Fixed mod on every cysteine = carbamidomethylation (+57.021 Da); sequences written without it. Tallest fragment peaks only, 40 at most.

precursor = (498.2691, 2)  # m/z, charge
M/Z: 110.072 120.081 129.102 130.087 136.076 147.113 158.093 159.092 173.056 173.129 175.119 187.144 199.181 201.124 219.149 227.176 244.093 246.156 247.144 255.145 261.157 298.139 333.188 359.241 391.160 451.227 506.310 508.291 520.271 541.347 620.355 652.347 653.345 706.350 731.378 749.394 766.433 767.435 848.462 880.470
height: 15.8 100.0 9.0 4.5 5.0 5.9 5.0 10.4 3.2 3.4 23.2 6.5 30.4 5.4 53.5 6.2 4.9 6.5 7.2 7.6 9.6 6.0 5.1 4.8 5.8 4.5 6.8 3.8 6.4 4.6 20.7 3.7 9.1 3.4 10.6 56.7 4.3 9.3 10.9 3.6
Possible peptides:
  FVENFLAR (99%)
Elemental formula: C47H70N12O12 | Mass error: +0.0 ppm | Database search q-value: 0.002 | Cleavage: one end was not made by the enzyme | Stretches of unproven order: none
What each peak is: {"120.081": "F immonium", "158.093": "y(1)-NH3", "175.119": "y(1)", "219.149": "a(2)", "244.093": "int. EN", "246.156": "y(2)", "247.144": "b(2)", "359.241": "y(3)", "391.160": "int. ENF", "506.310": "y(4)", "620.355": "y(5)", "731.378": "y(6)-H2O", "749.394": "y(6)", "848.462": "y(7)"}

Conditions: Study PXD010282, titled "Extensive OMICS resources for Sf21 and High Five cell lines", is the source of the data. The study covers Spodoptera frugiperda and Trichoplusia ni. The protease here was trypsin. Charge deconvolution was applied to those fragments whose charge was readable.